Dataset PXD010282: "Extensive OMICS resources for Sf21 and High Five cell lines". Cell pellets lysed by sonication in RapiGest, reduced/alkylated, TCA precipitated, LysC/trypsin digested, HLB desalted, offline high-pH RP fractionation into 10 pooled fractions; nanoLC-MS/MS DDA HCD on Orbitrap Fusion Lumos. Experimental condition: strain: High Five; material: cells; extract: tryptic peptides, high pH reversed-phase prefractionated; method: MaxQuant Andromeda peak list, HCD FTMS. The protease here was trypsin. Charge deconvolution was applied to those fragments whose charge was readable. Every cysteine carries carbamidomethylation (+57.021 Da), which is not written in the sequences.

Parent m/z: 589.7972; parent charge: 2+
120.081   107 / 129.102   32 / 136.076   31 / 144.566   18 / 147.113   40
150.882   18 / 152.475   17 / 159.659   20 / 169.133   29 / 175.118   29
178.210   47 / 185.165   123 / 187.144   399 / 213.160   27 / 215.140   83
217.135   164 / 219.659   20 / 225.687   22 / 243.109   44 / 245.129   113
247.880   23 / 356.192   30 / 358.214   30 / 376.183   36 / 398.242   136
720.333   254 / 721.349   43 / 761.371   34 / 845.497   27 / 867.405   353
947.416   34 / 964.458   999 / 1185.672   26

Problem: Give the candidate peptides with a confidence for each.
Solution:
#1 TIPFMNVNDK	99%

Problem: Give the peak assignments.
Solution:
120.081 → imm(F)
129.102 → y_1-18
147.113 → y_1
187.144 → a_2
215.140 → b_2
217.135 → int. PF-28
245.129 → int. PF
358.214 → int. IPF
376.183 → y_3
720.333 → y_6
867.405 → y_7
964.458 → y_8